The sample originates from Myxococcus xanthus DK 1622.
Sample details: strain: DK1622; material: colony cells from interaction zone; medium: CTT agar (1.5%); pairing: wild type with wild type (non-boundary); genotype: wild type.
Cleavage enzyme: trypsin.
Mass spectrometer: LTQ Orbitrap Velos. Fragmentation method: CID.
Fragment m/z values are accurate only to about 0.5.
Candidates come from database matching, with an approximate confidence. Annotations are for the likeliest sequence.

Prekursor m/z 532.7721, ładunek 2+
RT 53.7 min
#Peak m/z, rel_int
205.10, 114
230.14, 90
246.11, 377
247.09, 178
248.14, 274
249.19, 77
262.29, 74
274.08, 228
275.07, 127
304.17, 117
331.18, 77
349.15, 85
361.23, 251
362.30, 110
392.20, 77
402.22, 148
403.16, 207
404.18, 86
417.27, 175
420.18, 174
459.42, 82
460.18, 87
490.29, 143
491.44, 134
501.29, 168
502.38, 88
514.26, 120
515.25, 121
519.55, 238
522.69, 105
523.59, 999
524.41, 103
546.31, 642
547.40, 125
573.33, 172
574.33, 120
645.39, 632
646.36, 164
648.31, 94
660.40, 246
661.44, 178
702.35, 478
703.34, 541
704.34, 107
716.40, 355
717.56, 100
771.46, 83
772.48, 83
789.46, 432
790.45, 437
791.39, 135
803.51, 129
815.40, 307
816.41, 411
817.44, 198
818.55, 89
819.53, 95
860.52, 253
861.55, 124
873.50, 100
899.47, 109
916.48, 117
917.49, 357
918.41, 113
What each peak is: 523.59: precursor-H2O++ | 546.31: y4 | 645.39: y5 | 917.49: y9 | 716.40: y6 | 860.52: y8 | 417.27: y3 | 420.18: b5 | 501.29: b6-H2O | 646.36: y5 isotope | 402.22: b5-H2O or y7++ | 803.51: y7 | 547.40: y4 isotope | 861.55: y8 isotope | 304.17: y2 | 205.10: b2 | 918.41: y9 isotope | 899.47: y9-H2O | 717.56: y6 isotope | 648.31: b7 | 349.15: b4 | 459.42: y9++ | 392.20: a5 | 331.18: b4-H2O | 262.29: b3
Best hit: FGGSAVELER (0.99)
Elemental formula: C46H73N13O16
Precursor mass error: -0.2 ppm
Cleavages seen: 8 of 9
Protein: HAD superfamily (Subfamily IG) hydrolase, 5'-nucleotidase (MXAN_7091, Q1CWL9)
Position in protein: 289-298
Neutral mass: 1063.530 Da